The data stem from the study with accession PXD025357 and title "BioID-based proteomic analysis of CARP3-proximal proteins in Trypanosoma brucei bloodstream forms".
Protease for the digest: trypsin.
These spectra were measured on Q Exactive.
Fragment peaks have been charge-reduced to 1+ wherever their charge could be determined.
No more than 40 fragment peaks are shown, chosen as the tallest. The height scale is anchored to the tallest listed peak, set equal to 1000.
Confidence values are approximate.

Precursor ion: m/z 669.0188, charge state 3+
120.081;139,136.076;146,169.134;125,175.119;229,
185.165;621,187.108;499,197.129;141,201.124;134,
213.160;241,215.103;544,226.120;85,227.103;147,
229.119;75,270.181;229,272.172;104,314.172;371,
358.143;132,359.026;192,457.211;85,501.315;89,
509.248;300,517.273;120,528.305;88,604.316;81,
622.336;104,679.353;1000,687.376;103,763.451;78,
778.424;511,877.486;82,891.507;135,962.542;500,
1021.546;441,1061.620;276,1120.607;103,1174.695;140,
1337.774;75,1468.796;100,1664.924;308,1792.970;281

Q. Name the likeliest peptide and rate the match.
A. DVVITPEMVGSVVGIYNGR - confident

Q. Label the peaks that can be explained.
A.
- 679.353: y6
- 185.165: internal VI-CO
- 215.103: b2
- 778.424: y7
- 187.108: a2
- 1021.546: y10
- 314.172: b3
- 509.248: y4
- 213.160: internal VI
- 270.181: internal VGI
- 175.119: y1
- 227.103: internal PE
- 136.076: imm. Y
- 358.143: internal PEM
- 622.336: y5
- 1120.607: y11
- 528.305: b5
- 457.211: internal PEMV
- 877.486: y8

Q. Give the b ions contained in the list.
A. b2, b3 and b5.